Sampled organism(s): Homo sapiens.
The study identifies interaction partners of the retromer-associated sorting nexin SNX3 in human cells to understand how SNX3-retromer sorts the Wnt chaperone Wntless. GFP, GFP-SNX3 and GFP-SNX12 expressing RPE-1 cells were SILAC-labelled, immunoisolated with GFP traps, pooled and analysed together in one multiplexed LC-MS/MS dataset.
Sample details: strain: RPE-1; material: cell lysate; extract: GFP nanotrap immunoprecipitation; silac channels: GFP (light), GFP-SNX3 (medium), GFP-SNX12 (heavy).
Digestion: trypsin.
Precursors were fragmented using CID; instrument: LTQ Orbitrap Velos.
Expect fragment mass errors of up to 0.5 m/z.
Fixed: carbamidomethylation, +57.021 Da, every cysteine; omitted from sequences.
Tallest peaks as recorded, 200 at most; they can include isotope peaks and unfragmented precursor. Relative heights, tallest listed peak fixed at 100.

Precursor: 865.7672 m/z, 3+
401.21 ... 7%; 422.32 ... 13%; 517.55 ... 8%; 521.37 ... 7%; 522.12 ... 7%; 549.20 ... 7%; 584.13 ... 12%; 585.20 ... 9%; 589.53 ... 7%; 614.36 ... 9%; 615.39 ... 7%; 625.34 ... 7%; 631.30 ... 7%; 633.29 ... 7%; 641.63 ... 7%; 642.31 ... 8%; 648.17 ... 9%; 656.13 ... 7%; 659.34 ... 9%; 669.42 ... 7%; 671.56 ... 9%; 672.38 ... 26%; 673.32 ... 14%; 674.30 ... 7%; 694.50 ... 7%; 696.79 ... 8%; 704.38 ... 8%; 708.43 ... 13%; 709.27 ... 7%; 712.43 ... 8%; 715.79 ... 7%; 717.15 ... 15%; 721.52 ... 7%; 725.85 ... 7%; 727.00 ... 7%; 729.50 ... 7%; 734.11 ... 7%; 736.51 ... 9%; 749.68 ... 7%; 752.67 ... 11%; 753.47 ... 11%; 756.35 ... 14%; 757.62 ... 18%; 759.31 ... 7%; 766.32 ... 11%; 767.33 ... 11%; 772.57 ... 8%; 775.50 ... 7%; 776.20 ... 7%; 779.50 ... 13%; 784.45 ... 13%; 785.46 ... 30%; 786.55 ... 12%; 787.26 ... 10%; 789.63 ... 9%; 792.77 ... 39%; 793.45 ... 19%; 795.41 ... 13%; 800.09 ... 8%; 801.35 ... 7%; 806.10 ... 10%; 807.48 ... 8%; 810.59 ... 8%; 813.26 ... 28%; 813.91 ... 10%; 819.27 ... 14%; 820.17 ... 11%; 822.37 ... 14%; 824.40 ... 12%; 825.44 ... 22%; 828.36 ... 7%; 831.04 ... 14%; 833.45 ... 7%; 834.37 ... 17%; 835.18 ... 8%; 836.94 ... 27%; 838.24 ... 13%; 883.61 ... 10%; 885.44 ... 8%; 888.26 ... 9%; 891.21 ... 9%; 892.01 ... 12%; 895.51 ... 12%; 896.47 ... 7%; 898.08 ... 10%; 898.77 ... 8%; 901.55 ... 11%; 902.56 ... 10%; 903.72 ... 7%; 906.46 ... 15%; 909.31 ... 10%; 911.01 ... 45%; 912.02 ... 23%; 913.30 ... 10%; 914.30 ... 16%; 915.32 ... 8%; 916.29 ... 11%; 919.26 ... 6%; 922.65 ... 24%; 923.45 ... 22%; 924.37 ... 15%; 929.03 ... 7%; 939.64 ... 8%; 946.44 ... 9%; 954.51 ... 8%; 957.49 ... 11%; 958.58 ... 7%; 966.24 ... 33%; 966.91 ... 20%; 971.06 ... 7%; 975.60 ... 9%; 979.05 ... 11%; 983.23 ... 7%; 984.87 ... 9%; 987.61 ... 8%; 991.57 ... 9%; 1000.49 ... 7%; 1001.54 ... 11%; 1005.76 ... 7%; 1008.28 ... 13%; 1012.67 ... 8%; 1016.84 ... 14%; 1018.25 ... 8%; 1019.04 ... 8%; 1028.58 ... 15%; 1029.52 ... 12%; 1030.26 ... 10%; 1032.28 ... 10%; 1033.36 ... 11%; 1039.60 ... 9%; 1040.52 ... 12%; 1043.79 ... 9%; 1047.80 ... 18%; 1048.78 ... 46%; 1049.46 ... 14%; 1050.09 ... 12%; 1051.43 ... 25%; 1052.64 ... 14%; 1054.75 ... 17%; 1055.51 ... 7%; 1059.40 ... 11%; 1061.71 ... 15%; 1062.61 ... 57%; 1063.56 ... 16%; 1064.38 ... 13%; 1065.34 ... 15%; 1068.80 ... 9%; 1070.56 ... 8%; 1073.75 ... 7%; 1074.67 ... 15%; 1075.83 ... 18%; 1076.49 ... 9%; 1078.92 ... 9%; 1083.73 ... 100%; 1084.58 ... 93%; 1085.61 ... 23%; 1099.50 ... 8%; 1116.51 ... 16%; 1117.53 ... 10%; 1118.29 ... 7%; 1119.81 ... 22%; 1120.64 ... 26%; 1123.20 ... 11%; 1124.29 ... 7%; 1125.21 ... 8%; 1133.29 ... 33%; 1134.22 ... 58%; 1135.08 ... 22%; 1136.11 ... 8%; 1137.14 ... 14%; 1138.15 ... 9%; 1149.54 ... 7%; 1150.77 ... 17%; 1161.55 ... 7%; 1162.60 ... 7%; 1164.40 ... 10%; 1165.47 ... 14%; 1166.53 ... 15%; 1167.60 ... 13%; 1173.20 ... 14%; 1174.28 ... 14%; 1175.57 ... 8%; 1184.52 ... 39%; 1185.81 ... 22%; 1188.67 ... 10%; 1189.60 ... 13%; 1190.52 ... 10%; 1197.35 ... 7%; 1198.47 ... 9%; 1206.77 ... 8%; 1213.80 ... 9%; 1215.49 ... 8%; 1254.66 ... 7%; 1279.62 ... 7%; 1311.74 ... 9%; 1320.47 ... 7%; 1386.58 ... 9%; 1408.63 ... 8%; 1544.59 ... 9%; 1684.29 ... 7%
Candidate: SNQVAFQHFQELDEHISYVATK(+4.03)
Assignment confidence: 99%
Molecular formula: C116H167[2H]4N31O37 | Precursor error: +3.6 ppm | Share of listed intensity explained: 18% | From protein: Exocyst complex component 5 (EXOC5, O00471) | Position in protein: 88-109 | Protein's organism: Homo sapiens | Measured neutral mass: 2594.280 Da | Order taken from the database: N2-Q3, F6-Q7, H8-F9, S17-Y18, A20-K22
Peak identities: y4 422.32, y6 672.38, y7 785.46, y8 922.65, y9 1051.43, y10 1166.53, y11 1279.62, y12 1408.63, y15^2 911.01, y17^2 1048.78, y18^2 1083.73, y19^2 1133.29, y21^2 1254.66, b7 775.50, b9 1059.40, b13 1544.59, b19^2 1137.14, y10-NH3 1149.54, y6 iso1 673.32, y7 iso1 786.55, y10 iso1 1167.60